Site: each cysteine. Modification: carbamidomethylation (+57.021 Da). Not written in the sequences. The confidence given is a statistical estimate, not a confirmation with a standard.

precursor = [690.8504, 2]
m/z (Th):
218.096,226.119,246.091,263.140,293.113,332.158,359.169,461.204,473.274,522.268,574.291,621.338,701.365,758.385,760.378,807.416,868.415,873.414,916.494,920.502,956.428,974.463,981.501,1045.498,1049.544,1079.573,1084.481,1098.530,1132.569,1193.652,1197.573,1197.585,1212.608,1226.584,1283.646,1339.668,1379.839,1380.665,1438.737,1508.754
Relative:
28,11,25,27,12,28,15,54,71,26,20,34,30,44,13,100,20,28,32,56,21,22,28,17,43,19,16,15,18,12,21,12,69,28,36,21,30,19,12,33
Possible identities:
1) PAYEIWVYSPR [99%]
PTMs: none
Calculated monoisotopic mass: 1379.6874 Da
Precursor error: -0.8 ppm
Share of listed intensity explained: 43%
Bonds covered: 7 of 10
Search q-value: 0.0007
From protein: NAD-specific glutamate dehydrogenase (gdhB2, A0ABY3Z564)
Position in protein: 833-843
Precursor neutral mass: 1379.686 Da
What each peak is:
263.140  internal VY
293.113  internal YE
332.158  b3
461.204  b4
522.268  y4
574.291  b5
621.338  y5
807.416  y6
920.502  y7
1049.544  y8
1212.608  y9
1283.646  y10

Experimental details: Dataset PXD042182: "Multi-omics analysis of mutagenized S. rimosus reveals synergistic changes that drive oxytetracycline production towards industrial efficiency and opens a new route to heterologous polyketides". The sample derives from Streptomyces rimosus subsp. rimosus. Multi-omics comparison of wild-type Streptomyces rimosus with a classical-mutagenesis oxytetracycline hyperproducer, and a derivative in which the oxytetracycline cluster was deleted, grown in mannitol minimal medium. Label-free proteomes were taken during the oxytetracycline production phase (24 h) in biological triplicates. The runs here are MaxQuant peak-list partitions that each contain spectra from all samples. Experimental condition: material: cells. Peptides were produced with trypsin as the protease. Note that the instrument was Q Exactive HF. Multiply charged fragments may be listed at their singly charged m/z, since the data were charge-deconvoluted.